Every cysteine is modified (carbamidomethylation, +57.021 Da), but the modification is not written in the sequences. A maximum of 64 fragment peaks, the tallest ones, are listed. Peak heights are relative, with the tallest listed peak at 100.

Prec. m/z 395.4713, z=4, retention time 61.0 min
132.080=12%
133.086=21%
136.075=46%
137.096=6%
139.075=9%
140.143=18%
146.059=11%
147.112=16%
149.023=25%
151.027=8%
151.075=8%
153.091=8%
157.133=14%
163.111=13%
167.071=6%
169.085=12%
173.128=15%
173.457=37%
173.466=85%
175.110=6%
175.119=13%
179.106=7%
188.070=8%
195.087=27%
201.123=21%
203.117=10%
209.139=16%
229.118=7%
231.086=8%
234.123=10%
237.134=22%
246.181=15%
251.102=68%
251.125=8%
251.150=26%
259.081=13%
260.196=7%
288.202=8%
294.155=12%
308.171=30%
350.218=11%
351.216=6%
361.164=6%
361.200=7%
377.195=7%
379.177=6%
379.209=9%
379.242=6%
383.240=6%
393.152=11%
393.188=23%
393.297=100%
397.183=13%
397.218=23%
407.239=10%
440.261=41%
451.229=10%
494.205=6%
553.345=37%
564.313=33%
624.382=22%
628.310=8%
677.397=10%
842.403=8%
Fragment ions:
136.075 Y immonium
147.112 y1
246.181 y2
251.102 a2
294.155 internal GHV
308.171 internal IGH
350.218 internal IHV
379.209 internal AIGH
383.240 y3
407.239 internal IGHV
440.261 y4
451.229 internal HVVD
553.345 y5
624.382 y6
628.310 b5
842.403 b7
Likeliest peptide: DYIHVVDLAIGHVK, 75%; DYIHVVDLALGHVK, 20%
The I/L forms fit the peaks equally well.

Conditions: Cleaved with trypsin. Spectra were recorded on Orbitrap Fusion using HCD fragmentation.